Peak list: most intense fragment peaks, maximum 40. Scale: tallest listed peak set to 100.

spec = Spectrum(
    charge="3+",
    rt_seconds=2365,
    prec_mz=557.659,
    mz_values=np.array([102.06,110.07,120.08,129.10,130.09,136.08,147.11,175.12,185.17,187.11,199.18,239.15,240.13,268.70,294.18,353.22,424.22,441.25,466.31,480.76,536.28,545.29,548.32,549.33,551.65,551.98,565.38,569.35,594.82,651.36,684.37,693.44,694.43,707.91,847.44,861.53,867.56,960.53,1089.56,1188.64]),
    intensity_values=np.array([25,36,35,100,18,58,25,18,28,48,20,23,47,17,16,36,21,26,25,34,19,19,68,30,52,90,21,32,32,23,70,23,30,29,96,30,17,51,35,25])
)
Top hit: QKIIVELYDKFFK 99%
Mods: none
Molecular formula: C82H127N17O20
Theoretical neutral mass: 1669.9443 Da
Bond coverage: 11 of 12
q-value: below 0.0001
From protein: Adenine specific DNA methyltransferase, putative (DVU_2175, Q72A22)
Location: 824-836
Peak assignments: 102.06 -> E immonium, 120.08 -> F immonium, 129.10 -> y1-18, 130.09 -> y1-17, 136.08 -> Y immonium, 147.11 -> y1, 239.15 -> b2-18, 240.13 -> b2-17, 294.18 -> y2, 353.22 -> b3-17, 424.22 -> y6(2+), 441.25 -> y3, 466.31 -> b4-17, 480.76 -> y7(2+), 536.28 -> y8-18(2+), 545.29 -> y8(2+), 551.65 -> precursor-18(3+), 551.98 -> precursor-17(3+), 565.38 -> b5-17, 569.35 -> y4, 594.82 -> y9(2+), 651.36 -> y10(2+), 684.37 -> y5, 707.91 -> y11(2+), 847.44 -> y6, 960.53 -> y7, 1089.56 -> y8, 1188.64 -> y9

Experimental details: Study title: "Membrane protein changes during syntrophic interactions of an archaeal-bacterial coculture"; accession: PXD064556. Species in the dataset: Nitratidesulfovibrio vulgaris str. Hildenborough and Methanococcus maripaludis S2. The sample: material: whole cells; medium: CCMA medium, anaerobic, 37 °C; time: stationary phase. The peptides result from digestion with trypsin. Setup: Orbitrap Exploris 480, HCD.